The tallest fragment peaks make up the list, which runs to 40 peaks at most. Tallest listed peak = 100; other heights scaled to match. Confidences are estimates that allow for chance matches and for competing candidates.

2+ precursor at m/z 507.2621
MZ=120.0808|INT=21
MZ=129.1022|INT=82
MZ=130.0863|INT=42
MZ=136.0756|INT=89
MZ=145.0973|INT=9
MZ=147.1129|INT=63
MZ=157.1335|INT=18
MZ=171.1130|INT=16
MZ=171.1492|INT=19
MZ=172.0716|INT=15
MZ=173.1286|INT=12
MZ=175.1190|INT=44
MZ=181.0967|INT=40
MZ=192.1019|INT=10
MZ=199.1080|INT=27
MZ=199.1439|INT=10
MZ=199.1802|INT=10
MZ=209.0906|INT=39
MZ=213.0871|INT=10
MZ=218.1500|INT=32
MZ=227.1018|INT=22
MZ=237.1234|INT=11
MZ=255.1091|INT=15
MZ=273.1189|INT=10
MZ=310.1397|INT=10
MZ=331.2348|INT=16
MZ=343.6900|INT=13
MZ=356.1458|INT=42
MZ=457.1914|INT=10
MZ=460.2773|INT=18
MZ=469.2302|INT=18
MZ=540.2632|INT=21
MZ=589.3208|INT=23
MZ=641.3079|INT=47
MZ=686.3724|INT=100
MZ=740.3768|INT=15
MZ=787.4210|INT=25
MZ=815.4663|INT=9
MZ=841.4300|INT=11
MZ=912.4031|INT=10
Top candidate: EPTPEEIAK
Confidence: 99%
Explained intensity: 57% | Bond coverage: 7 of 8 | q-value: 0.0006 | Neutral mass: 1012.510 Da
Matched peaks:
- 686.3724: y6
- 129.1022: y1-H2O
- 147.1129: y1
- 130.0863: y1-NH3
- 356.1458: internal PEE
- 209.0906: b2-H2O
- 218.1500: y2
- 199.1080: a2
- 787.4210: y7
- 589.3208: y5
- 227.1018: b2
- 540.2632: internal PEEIA
- 469.2302: internal PEEI
- 460.2773: y4
- 331.2348: y3
- 343.6900: y6++
- 310.1397: b3-H2O
- 457.1914: internal TPEE

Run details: Digestion of the proteins employed trypsin. Measured on Q Exactive HF (HCD).